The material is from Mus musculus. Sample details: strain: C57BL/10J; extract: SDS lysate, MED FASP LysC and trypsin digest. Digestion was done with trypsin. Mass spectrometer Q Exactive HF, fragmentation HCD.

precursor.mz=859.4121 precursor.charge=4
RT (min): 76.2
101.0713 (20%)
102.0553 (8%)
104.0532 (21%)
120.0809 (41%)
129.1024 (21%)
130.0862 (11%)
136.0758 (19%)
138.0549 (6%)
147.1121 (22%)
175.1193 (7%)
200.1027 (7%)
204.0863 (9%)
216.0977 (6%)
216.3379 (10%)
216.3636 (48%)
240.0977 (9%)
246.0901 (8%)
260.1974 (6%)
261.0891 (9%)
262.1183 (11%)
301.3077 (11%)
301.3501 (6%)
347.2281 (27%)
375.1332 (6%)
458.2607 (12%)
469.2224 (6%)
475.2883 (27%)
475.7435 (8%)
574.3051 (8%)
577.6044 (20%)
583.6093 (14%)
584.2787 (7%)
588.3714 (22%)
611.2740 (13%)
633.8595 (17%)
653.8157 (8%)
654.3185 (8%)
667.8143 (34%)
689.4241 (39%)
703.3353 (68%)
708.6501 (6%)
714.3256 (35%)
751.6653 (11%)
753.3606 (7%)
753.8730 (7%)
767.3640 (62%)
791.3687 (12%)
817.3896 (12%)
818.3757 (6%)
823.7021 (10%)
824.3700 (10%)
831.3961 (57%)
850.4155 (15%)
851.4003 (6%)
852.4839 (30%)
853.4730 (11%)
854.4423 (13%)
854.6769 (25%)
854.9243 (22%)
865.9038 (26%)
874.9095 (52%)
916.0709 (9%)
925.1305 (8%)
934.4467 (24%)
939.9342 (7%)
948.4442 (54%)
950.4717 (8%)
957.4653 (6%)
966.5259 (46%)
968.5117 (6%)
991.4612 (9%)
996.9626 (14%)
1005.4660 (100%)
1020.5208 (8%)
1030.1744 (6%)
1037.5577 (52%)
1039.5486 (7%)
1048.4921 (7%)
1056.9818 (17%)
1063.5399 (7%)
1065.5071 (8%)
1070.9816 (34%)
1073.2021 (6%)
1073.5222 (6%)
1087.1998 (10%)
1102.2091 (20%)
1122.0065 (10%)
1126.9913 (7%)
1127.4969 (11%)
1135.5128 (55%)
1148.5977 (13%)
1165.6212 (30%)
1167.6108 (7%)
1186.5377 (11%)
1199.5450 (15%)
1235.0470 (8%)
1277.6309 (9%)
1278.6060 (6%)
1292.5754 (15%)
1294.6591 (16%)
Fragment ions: y1+ (147.1121) | y2+ (260.1974) | y3+ (347.2281) | y4+ (475.2883) | y5+ (588.3714) | y6+ (689.4241) | y7+ (852.4839) | y8+ (966.5259) | y9+ (1037.5577) | y10+ (1165.6212) | y11+ (1294.6591) | b9++ (611.2740) | b10++ (667.8143) | b11++ (703.3353) | b11+++ (469.2224) | b12++ (767.3640) | b13++ (831.3961) | b14++ (874.9095) | b14+++ (583.6093) | b15++ (948.4442) | b16++ (1005.4660) | b17++ (1070.9816) | b17+++ (714.3256) | b18++ (1135.5128) | b19++ (1199.5450) | b20++ (1235.0470) | b20+++ (823.7021) | b22+++ (916.0709) | y1-H2O+ (129.1024) | y1-NH3+ (130.0862) | y4-NH3+ (458.2607) | y9-NH3+ (1020.5208) | y10-NH3+ (1148.5977) | y10-H2O++ (574.3051) | y11-NH3+ (1277.6309) | b14-H2O++ (865.9038) | b15-NH3++ (939.9342) | b16-NH3++ (996.9626) | b18-NH3++ (1126.9913) | int AQ (200.1027) | int QS (216.0977) | int NM (246.0901) | int ME (261.0891) | int FN (262.1183) | int NME (375.1332) | Q immonium (101.0713) | E immonium (102.0553) | M immonium (104.0532) | F immonium (120.0809) | Y immonium (136.0758) | b18-NH3++ isotope (1127.4969)
Putative peptide: RMYEQQRDNLAQQSFNMEQANYTIQSLK, high, 99%
Modifications: none | Theoretical neutral mass: 3433.6143 Da | Matched intensity: 70% | Bond coverage: 19 of 27 | Observed mass: 3433.619 Da | Order not shown by the fragments: R1-N9